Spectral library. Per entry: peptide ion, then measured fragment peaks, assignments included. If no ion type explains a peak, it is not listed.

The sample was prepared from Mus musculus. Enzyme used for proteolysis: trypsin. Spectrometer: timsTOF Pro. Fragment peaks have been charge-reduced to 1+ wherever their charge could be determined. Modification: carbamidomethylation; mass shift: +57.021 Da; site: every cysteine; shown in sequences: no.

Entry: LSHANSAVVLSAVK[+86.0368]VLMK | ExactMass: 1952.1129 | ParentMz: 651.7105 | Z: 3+
278.1535; 79 [y2]
314.2092; 21 [internal VK[+86.0368]]
381.7024; 29 [b8-H2O²⁺]
385.2430; 16 [internal AVK[+86.0368]]
390.7018; 60 [b8²⁺]
391.2324; 58 [y3]
490.3100; 94 [y4]
496.7760; 60 [b10²⁺]
531.2864; 56 [b11-H2O²⁺]
540.2960; 49 [b11²⁺]
558.3290; 26 [internal K[+86.0368]VLM]
587.3753; 44 [y10²⁺]
592.2892; 24 [b6-H2O]
663.3160; 58 [b7-H2O]
664.3074; 90 [b7-NH3]
681.3314; 341 [b7]
704.4313; 306 [y5]
752.4056; 63 [a8]
763.3738; 31 [b8-NH3]
780.4001; 1000 [b8]
781.9396; 87 [b15²⁺]
803.5018; 463 [y6]
829.9846; 32 [b16-NH3²⁺]
861.4572; 25 [b9-H2O]
874.5438; 402 [y7]
879.4693; 787 [b9]
943.5778; 22 [y8-H2O]
944.5670; 30 [y8-NH3]
961.5748; 849 [y8]
975.5226; 38 [b10-NH3]
992.5522; 195 [b10]
1061.5648; 24 [b11-H2O]
1074.6653; 370 [y9]
1132.6160; 18 [b12-H2O]
1155.7183; 17 [y10-H2O]
1173.7509; 34 [y10]
1249.6873; 23 [b13]
1272.8004; 25 [y11]
1675.9816; 56 [b16]
END
ID confidence: probable